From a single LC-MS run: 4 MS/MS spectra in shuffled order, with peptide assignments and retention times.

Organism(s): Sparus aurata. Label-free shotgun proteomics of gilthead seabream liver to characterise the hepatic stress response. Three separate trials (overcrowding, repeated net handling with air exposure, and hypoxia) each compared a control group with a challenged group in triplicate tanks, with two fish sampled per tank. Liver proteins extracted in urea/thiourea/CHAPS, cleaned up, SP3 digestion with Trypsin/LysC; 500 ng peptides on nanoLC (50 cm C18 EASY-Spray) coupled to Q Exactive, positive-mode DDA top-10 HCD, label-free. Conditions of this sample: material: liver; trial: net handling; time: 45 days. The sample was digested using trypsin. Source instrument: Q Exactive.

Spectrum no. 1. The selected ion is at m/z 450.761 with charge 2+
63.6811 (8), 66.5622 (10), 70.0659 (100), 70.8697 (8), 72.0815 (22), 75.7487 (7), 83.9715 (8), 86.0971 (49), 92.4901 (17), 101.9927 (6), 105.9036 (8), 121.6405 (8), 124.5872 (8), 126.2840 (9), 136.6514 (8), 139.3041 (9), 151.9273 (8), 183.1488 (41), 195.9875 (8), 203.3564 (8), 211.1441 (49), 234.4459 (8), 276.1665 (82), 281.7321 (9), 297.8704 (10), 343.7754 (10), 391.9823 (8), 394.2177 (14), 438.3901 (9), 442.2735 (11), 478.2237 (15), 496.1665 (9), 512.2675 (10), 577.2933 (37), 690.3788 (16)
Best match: IPLVSDTR, probability 99%
What each peak is:
- 70.0659: Imm-P
- 72.0815: Imm-V
- 86.0971: Imm-L/I
- 183.1488: a2
- 211.1441: b2
- 276.1665: y2
- 394.2177: y7++
- 478.2237: y4
- 512.2675: internal PLVSD
- 577.2933: y5
- 690.3788: y6
tR = 44.6 min

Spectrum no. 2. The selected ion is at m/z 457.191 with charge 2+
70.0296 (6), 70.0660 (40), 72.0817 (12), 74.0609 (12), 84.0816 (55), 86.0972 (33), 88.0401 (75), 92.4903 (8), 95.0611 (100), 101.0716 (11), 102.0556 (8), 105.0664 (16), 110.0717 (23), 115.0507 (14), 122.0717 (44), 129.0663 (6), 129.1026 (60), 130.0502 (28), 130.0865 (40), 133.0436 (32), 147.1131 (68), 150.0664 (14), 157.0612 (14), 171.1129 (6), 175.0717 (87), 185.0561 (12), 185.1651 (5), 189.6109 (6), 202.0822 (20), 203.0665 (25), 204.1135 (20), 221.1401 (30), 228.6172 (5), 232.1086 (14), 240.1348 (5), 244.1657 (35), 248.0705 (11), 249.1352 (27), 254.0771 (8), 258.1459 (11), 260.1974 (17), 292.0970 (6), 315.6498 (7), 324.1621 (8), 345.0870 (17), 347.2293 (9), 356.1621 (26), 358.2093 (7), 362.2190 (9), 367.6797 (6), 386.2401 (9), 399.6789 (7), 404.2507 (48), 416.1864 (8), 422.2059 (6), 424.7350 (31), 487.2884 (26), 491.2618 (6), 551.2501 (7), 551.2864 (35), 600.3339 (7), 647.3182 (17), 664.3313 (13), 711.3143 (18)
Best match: DSC(+57.02)M(+15.99)GSLK, probability 99%
What each peak is:
- 84.0816: Imm-K-NH3
- 86.0972: Imm-L/I
- 88.0401: a1
- 129.1026: y1-H2O
- 130.0865: y1-NH3
- 133.0436: Imm-C(cam)
- 147.1131: y1
- 175.0717: a2
- 185.0561: b2-H2O
- 203.0665: b2
- 240.1348: internal GSL-H2O
- 258.1459: internal GSL
- 260.1974: y2
- 292.0970: internal M(+15.99)GS
- 324.1621: y6-CH4SO++
- 345.0870: b3-H2O
- 347.2293: y3
- 356.1621: y6++
- 367.6797: y7-CH4SO++
- 386.2401: y4-H2O
- 399.6789: y7++
- 404.2507: y4
- 487.2884: y5-CH4SO
- 551.2864: y5
- 647.3182: y6-CH4SO
- 711.3143: y6
tR = 19.2 min

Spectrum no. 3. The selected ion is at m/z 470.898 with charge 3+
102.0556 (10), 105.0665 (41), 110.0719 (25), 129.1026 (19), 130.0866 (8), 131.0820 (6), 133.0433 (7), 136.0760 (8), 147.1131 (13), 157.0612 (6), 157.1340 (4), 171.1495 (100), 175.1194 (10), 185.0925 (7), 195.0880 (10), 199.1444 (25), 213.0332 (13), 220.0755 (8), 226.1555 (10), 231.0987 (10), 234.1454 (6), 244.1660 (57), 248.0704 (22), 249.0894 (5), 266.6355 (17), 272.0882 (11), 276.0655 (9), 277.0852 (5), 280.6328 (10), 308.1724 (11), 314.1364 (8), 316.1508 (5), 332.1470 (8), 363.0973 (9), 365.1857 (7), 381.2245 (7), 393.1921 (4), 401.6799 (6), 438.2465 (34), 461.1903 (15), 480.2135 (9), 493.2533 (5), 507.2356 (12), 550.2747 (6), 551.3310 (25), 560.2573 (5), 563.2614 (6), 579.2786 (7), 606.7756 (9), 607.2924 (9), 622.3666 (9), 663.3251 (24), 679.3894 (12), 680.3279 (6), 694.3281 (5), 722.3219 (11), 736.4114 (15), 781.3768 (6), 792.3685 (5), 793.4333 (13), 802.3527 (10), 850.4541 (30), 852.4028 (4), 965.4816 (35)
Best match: VVSC(+57.02)DGGGGALGHPK, probability 99%
What each peak is:
- 110.0719: Imm-H
- 129.1026: y1-H2O
- 130.0866: y1-NH3
- 133.0433: Imm-C(cam)
- 147.1131: y1
- 171.1495: a2
- 195.0880: internal GH
- 199.1444: b2
- 220.0755: internal SC(+57.02)-CO
- 226.1555: y2-H2O
- 244.1660: y2
- 248.0704: internal SC(+57.02)
- 276.0655: internal C(+57.02)D
- 308.1724: internal LGH
- 363.0973: internal SC(+57.02)D
- 381.2245: y3
- 438.2465: y4
- 551.3310: y5
- 563.2614: y12++
- 606.7756: y13++
- 622.3666: y6
- 679.3894: y7
- 736.4114: y8
- 793.4333: y9
- 850.4541: y10
- 965.4816: y11
Likely interfering peptide: M(+15.99)EGVNSMR [z=2] - y1 175.1194, b2 277.0852, y3 393.1921, y4 507.2356, y6 663.3251, y7 792.3685
tR = 20.5 min

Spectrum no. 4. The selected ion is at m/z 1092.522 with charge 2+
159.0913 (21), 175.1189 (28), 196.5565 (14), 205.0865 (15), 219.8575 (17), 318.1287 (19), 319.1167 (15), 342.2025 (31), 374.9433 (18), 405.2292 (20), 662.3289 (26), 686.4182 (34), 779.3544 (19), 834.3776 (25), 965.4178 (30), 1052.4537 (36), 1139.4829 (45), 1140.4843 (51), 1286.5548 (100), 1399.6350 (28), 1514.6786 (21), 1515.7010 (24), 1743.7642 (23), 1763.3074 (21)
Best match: ILDVTENIFSSMGDAGEMVR, probability 99%
What each peak is:
- 175.1189: y1
- 342.2025: b3
- 405.2292: y3
- 662.3289: y6
- 834.3776: y8
- 965.4178: y9
- 1052.4537: y10
- 1139.4829: y11
- 1140.4843: y11 isotope
- 1286.5548: y12
- 1399.6350: y13
- 1743.7642: y16
tR = 143.3 min